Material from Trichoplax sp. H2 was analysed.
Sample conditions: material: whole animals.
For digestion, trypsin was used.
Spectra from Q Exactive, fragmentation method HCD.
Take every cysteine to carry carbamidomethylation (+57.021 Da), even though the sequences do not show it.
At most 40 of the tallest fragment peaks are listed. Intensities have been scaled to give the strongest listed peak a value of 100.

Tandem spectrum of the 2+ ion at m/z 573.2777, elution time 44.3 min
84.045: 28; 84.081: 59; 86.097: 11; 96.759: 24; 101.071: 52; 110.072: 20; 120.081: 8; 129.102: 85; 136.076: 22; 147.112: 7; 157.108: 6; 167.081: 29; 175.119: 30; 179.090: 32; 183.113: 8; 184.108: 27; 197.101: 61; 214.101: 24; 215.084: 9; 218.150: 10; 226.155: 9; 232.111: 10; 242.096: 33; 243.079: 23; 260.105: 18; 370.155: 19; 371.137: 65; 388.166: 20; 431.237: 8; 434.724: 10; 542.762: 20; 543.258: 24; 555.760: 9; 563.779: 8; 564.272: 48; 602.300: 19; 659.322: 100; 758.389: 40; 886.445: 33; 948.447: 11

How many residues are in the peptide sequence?
Residues: 11.

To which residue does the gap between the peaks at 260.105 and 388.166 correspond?
Peak-to-peak difference 128.061; matches glutamine (Q), residue mass 128.059.

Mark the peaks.
- y7, 659.322
- b3-NH3, 371.137
- a1, 101.071
- precursor-H2O^2, 564.272
- y8, 758.389
- y9, 886.445
- b2-H2O, 242.096
- y1, 175.119
- immonium Q-NH3, 84.045
- b2-NH3, 243.079
- b3, 388.166
- y6, 602.300
- b3-H2O, 370.155
- b2, 260.105
- a2, 232.111
- y4, 431.237
- y1-H2O, 157.108

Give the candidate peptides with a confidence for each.
QMQVGGNANAR
Probability: 99%

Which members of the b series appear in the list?
b2 and b3.